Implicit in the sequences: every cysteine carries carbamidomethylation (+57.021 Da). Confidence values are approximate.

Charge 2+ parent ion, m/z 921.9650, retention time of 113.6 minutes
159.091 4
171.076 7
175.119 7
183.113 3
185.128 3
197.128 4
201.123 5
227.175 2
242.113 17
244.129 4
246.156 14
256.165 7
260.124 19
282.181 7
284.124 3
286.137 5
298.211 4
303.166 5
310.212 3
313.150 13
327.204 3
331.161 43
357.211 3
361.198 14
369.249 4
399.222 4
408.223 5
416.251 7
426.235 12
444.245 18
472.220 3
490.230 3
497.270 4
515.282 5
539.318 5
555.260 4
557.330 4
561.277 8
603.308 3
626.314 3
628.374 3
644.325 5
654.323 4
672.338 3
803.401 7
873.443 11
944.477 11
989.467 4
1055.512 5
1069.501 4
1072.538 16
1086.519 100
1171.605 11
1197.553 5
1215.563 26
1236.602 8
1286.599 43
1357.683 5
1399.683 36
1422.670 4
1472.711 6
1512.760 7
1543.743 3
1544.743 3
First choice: STAAILAEPGELEAEWR
How sure: 99%
Mods: none
Elemental formula: C81H127N21O28
Mass error: -0.3 ppm
Intensity explained: 72%
Bond coverage: 11 of 16
From protein: Transcriptional regulator, putative (SPO1022, Q5LUN1)
Measured neutral mass: 1841.915 Da
Stretches of unproven order: S1-A3, G10-E11, L12-E13, A14-E15
Peak assignments: 159.09 [imm(W)], 171.08 [b2-H2O], 175.12 [y1], 185.13 [AI internal], 227.18 [IL internal], 242.11 [b3-H2O], 244.13 [TAA internal], 256.17 [AAI internal], 260.12 [b3], 284.12 [EPG internal], 298.21 [AIL internal], 303.17 [a4], 313.15 [b4-H2O], 331.16 [b4], 357.21 [TAAI internal], 361.20 [y2], 369.25 [AAIL internal], 416.25 [a5], 426.24 [b5-H2O], 444.25 [b5], 539.32 [b6-H2O], 557.33 [b6], 561.28 [y4], 803.40 [y6], 989.47 [y8], 1069.50 [y9-NH3], 1086.52 [y9], 1197.55 [y10-H2O], 1215.56 [y10], 1286.60 [y11], 1399.68 [y12], 1512.76 [y13]

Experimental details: The study's record names Alteromonas macleodii and Ruegeria pomeroyi DSS-3. Protein extracts, tryptic digest; trap and C18 Reprosil-Gold nanoLC column, 190 min formic acid/acetonitrile gradient; Orbitrap Fusion, orbitrap MS1 at 240000 resolution, data-dependent ion-trap MS/MS, label-free. Conditions of this sample: strain: DSS-3; material: cells; medium: acetate. Protease: trypsin. The mass spectrometer was Orbitrap Fusion.